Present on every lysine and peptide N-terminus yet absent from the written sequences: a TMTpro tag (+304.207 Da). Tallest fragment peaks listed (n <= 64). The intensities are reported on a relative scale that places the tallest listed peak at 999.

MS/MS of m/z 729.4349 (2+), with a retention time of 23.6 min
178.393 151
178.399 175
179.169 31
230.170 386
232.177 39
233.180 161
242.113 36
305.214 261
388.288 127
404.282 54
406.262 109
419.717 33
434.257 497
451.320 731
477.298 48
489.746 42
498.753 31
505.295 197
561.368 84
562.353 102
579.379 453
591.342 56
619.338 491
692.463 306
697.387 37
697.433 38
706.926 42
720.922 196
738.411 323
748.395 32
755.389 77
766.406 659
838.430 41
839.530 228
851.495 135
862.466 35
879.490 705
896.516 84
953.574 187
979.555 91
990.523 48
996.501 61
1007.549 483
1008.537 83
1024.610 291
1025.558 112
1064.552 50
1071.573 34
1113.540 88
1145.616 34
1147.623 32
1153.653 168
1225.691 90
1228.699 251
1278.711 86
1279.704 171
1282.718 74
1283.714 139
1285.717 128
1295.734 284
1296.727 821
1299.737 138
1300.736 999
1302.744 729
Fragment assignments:
m/z 305.214: cleaved tag
m/z 406.262: a1
m/z 434.257: b1
m/z 451.320: y1
m/z 505.295: b2
m/z 561.368: y2-H2O
m/z 562.353: y2-NH3
m/z 579.379: y2
m/z 591.342: a3
m/z 619.338: b3
m/z 692.463: y3
m/z 720.922: precursor-NH3²⁺
m/z 738.411: a4
m/z 748.395: b4-H2O
m/z 766.406: b4
m/z 839.530: y4
m/z 851.495: a5
m/z 862.466: b5-NH3
m/z 879.490: b5
m/z 953.574: y5
m/z 979.555: a6
m/z 990.523: b6-NH3
m/z 1007.549: b6
m/z 1024.610: y6
Ranked matches:
1. EANFLQK	high
Formula: C54[13C]14H110N12[15N]4O18
Source protein: Lysophospholipase 1 (PLB1, P39105)
Protein positions: 381-387

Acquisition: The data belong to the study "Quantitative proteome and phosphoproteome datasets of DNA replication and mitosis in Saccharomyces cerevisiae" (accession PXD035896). The sample was prepared from Saccharomyces cerevisiae. Conditions of this sample: strain: W303; material: cells; genotype: wild type; medium: YEPD (yeast extract, peptone, glucose); method: TMT isobaric labelling. Cleaved with trypsin. Fragmentation technique: HCD.